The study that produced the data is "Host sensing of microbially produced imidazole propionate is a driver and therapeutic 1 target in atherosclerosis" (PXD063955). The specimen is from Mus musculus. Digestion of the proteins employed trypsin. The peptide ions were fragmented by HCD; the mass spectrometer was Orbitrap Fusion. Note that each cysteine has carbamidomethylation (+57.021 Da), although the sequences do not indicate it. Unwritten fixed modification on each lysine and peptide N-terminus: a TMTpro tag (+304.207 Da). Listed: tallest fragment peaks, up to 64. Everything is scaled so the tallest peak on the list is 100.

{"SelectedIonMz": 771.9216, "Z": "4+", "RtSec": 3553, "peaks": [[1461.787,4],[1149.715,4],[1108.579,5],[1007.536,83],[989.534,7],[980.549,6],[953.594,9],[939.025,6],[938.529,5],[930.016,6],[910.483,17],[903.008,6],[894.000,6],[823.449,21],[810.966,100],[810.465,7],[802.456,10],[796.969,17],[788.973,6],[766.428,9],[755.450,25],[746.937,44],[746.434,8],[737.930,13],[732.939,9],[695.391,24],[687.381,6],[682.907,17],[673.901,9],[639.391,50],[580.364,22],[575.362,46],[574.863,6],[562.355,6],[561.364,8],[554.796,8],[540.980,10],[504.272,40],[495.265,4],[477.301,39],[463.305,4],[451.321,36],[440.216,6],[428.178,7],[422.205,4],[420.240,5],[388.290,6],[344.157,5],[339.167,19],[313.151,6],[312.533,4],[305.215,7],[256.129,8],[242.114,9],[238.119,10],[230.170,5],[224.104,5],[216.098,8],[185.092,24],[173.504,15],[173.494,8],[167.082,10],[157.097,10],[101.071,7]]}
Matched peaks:
451.321: y1
580.364: y2
695.391: y3
766.428: y4
823.449: y5
910.483: y6
1007.536: y7
504.272: y7(2+)
1108.579: y8
554.796: y8(2+)
420.240: b1
953.594: b3
477.301: b3(2+)
1149.715: b5
575.362: b5(2+)
639.391: b6(2+)
682.907: b7(2+)
746.937: b8(2+)
810.966: b9(2+)
903.008: b11(2+)
938.529: b12(2+)
562.355: y2-H2O
989.534: y7-H2O
495.265: y7-H2O(2+)
673.901: b7-H2O(2+)
737.930: b8-H2O(2+)
802.456: b9-NH3(2+)
894.000: b11-H2O(2+)
930.016: b12-NH3(2+)
157.097: int. PS-CO
167.082: int. PS-H2O
185.092: int. PS
216.098: int. QS
224.104: int. PSG-H2O
238.119: int. PSA-H2O
242.114: int. PSG
256.129: int. PSA
313.151: int. QPS
344.157: int. QSQ
428.178: int. PSGAD
101.071: Q immonium
305.215: tag ion
939.025: b12(2+) isotope
Leading candidate: DKTPVQSQQPSATTPSGADEK (99%)
Elemental formula: C113[13C]21H221N29[15N]6O46 | Theoretical neutral mass: 3083.6557 Da | Intensity explained: 81% | Bonds covered: 17 of 20 | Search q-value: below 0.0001 | Taxon: Mus musculus